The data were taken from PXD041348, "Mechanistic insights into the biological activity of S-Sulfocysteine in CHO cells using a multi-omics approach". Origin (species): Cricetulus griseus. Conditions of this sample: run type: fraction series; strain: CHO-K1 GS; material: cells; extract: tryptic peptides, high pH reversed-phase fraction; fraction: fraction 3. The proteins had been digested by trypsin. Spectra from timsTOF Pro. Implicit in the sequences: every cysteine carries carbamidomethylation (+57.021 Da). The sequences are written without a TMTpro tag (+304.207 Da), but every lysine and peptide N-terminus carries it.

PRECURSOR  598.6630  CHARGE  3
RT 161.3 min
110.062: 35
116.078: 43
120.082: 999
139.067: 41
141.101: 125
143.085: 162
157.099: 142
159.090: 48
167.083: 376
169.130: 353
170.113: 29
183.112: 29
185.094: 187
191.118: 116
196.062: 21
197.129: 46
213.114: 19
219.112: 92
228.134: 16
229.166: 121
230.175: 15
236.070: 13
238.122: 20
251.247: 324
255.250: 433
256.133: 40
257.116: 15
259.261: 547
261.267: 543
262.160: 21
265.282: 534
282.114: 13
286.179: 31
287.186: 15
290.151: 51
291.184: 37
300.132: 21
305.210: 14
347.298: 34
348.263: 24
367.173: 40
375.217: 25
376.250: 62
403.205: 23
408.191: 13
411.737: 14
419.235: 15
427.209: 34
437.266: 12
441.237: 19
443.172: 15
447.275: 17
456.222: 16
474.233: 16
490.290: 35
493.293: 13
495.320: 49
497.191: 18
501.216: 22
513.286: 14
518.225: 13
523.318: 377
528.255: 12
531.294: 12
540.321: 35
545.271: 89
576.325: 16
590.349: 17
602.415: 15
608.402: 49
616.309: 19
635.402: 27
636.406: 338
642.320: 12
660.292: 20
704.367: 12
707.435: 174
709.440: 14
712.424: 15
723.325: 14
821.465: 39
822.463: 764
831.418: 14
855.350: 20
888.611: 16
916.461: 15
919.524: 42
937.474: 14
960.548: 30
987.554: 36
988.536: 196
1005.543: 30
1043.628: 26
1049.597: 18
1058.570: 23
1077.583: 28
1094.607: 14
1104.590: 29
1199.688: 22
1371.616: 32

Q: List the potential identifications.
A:
- AFLADPSAFAAAAPVA [near certain, 99%]

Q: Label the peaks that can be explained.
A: 120.082 Imm-F; 822.463 b5; 523.318 b2; 636.406 b3; 988.536 b7-H2O; 707.435 b4; 545.271 int PSAFAA; 376.250 b1; 290.151 int AFA; 608.402 a3; 495.320 a2; 919.524 b6; 286.179 y3; 1077.583 b8; 348.263 a1; 1049.597 a8; 474.233 int PSAFA

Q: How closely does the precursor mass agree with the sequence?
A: The calculated m/z comes out at 598.6634, for an error of -0.7 ppm.

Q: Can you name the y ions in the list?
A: y3.